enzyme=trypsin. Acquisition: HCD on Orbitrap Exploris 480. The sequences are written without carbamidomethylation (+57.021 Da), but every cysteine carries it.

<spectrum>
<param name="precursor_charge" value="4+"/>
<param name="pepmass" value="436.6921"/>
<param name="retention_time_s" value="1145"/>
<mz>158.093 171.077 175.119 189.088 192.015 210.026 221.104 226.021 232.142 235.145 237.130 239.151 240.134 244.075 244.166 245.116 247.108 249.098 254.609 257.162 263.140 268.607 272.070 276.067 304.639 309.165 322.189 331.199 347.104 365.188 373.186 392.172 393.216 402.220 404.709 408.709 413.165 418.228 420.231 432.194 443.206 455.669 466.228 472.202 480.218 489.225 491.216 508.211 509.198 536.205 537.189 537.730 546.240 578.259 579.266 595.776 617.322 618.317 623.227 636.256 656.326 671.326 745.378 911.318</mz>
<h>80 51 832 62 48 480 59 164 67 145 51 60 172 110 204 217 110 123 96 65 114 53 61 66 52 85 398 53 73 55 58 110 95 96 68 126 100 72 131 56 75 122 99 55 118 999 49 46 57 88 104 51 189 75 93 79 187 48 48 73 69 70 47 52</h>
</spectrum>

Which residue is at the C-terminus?
Arginine, symbol R.

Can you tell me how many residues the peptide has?
The peptide is 14 residues long.

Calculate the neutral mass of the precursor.
Take the m/z, subtract 1.00728, multiply what remains by 4, and you get 1742.739 Da.

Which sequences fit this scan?
QCQHVCDAQKPCGR (firm)

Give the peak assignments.
- y1-NH3, 158.093
- y1, 175.119
- y2, 232.142
- y4(2+), 245.116
- int(QK), 257.162
- b4-H2O(2+), 268.607
- b2-NH3, 272.070
- int(CD), 276.067
- y5(2+), 309.165
- int(CDA), 347.104
- y3, 392.172
- y7(2+), 408.709
- parent-H2O(4+), 432.194
- y11(3+), 443.206
- b7-H2O(2+), 455.669
- y8(2+), 466.228
- y4-NH3, 472.202
- y4, 489.225
- b4-H2O, 536.205
- b4-NH3, 537.189
- y9-NH3(2+), 537.730
- y9(2+), 546.240
- y10(2+), 595.776
- y5, 617.322
- b5-NH3, 636.256
- y6, 745.378
- b7-NH3, 911.318

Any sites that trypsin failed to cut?
Zero.